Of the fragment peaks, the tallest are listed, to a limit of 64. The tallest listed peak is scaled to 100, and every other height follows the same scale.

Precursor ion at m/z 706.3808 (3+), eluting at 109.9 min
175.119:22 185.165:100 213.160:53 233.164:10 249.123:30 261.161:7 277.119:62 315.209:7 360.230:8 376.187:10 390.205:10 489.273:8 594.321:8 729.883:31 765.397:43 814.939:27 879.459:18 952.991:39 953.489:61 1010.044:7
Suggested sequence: VLFEVAGVDEELAREALTR (high)
Modified residues: none
Elemental formula: C93H153N25O31
Intensity explained: 98%
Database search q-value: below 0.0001
Residues whose order the peaks leave open: V1-L2, G7-D9, E10-T18
Fragment matches:
y1 175.119
a2 185.165
b2 213.160
int(LF-CO) 233.164
int(FE-CO) 249.123
int(LF) 261.161
int(FE) 277.119
b3 360.230
int(FEV) 376.187
int(LFE) 390.205
b4 489.273
y10++ 594.321
y13++ 729.883
y14++ 765.397
y15++ 814.939
y16++ 879.459
y17++ 952.991
y17++ isotope 953.489

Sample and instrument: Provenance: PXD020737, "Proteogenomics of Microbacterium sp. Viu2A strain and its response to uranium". The material is from Microbacterium sp. Sample conditions: strain: Viu2A. Digestion enzyme: trypsin. The measurements were made on Q Exactive HF.